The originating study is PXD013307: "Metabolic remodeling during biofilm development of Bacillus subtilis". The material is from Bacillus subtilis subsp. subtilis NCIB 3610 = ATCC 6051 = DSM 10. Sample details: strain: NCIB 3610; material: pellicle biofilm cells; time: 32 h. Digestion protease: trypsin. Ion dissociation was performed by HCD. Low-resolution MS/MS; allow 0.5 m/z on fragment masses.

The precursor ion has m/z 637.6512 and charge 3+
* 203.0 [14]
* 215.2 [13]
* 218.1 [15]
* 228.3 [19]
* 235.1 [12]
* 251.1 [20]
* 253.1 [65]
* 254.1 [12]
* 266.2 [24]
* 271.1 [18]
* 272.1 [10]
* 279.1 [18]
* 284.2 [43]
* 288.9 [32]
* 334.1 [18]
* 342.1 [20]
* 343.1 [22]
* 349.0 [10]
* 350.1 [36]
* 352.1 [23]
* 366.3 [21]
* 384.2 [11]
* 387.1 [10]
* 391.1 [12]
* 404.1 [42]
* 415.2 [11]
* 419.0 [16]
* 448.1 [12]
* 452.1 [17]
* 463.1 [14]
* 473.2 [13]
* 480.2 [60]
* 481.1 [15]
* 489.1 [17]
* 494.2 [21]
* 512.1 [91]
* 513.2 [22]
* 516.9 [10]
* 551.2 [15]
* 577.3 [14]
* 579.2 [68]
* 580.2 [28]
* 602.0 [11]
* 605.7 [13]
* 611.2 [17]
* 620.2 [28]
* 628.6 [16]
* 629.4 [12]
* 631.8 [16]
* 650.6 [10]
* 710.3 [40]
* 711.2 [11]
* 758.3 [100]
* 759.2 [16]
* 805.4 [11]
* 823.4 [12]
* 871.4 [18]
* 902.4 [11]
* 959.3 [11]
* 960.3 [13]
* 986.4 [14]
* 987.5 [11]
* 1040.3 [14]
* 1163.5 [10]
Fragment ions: {"y2 +HK": 284.2, "y3 +M": 415.2, "y4 +P": 512.1, "y5 +V": 611.2, "y7 +GH": 805.4, "y8 +P": 902.4, "b2 +HD": 253.1, "b3 +V": 352.1, "b5 +QV": 579.2, "b6 +M": 710.3, "b7 +I": 823.4, "b11": 1163.5, "y4-H2O": 494.2, "b3-H2O": 334.1, "b4-NH3": 463.1, "a5": 551.2, "b4 or y9++": 480.2, "precursor-H2O+++": 631.8, "y4 M+1": 513.2, "b5 M+1": 580.2, "b6 M+1": 711.2}
Best hit: HDVQVMIEGPGHVPMHK
Estimated probability: 0.99
Modified residues: none; Precursor mass error: +1.4 ppm; Intensity explained: 43%; Bonds covered: 12 of 16; Protein: Phosphomethylpyrimidine synthase (thiC, P45740); Precursor neutral mass: 1909.932 Da; Order not shown by the fragments: H1-D2, Q4-V5, E8-G9, H16-K17